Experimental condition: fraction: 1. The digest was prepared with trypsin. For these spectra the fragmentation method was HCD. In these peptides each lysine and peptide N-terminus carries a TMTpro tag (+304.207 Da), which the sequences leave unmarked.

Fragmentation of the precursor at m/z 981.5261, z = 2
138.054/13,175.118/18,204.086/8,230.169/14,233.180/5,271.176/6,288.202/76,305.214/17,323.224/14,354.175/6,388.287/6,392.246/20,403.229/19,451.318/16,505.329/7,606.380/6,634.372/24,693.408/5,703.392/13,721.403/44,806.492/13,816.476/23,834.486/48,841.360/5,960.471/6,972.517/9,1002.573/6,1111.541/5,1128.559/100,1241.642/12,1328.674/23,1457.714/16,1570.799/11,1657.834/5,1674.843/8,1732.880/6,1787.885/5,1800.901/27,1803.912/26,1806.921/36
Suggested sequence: SLESIPAGQVASDDLR (secure)
Modified residues: only the fixed ones | Elemental formula: C77[13C]7H141N21[15N]2O30 | Calculated mass: 1961.0390 Da | Error: -0.7 ppm | Share of listed intensity explained: 74% | Measured neutral mass: 1961.038 Da | Specificity: one end was not made by the enzyme | Stretches of unproven order: P6-A7, G8-D13
Ions assigned: y1+ at 175.12, y2-NH3+ at 271.18, y2+ at 288.20, intact tag at 305.21, internal PAGQ at 354.18, b1+ at 392.25, y3+ at 403.23, b2+ at 505.33, a3+ at 606.38, b3+ at 634.37, a4+ at 693.41, b4-H2O+ at 703.39, b4+ at 721.40, a5+ at 806.49, b5-H2O+ at 816.48, b5+ at 834.49, y9+ at 960.47, precursor-H2O++ at 972.52, b7+ at 1002.57, y11-NH3+ at 1111.54, y11+ at 1128.56, y12+ at 1241.64, y13+ at 1328.67, y14+ at 1457.71, y15+ at 1570.80, b14+ at 1674.84